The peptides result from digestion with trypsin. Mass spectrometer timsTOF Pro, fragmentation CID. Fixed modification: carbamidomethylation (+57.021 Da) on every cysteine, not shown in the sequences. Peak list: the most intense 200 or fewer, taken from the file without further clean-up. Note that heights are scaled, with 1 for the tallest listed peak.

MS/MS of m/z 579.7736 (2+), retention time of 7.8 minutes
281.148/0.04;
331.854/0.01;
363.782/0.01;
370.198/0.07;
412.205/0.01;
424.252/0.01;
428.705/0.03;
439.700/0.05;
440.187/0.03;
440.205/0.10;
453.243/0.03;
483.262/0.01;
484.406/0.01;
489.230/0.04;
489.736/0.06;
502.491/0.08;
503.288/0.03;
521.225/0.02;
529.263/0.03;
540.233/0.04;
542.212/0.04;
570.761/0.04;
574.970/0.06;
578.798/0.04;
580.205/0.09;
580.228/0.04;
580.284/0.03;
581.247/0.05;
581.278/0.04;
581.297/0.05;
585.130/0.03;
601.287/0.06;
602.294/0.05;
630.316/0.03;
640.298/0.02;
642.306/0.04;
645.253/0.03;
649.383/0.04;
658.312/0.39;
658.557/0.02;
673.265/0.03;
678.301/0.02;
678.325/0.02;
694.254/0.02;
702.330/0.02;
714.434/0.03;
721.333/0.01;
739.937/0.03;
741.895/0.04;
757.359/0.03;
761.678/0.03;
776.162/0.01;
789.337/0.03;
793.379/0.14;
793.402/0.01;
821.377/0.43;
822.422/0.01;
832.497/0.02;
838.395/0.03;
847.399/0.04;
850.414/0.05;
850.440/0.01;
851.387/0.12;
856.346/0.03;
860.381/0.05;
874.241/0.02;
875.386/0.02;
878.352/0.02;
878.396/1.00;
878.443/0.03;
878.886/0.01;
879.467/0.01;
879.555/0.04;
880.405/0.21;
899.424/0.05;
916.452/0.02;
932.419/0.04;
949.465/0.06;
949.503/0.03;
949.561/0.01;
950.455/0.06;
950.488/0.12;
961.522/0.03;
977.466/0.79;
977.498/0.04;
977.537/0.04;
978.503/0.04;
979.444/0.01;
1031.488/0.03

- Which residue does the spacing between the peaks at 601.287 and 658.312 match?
  The observed gap, 57.025, agrees with the residue mass of glycine (G), 57.021.

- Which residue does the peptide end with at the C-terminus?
  Tyrosine (Y).

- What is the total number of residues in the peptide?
  The peptide has 10 residues.

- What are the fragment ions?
  y2 281.148, b5 601.287, b6 658.312, b7 821.377, b8 878.396, b8²⁺ 439.700, b9 977.466, b9²⁺ 489.230, b6-H2O 640.298, b8-H2O 860.381, a6 630.316, a7 793.379, a9 949.465, prec-H2O²⁺ 570.761

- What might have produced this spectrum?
  RTVDEGYGVY
Estimated confidence: fairly high

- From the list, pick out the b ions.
  b5, b6, b7, b8 and b9.

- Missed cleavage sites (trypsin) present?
  The count is 1, after R1.

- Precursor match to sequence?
  m/z (calc) = 579.7749; error = -2.3 ppm.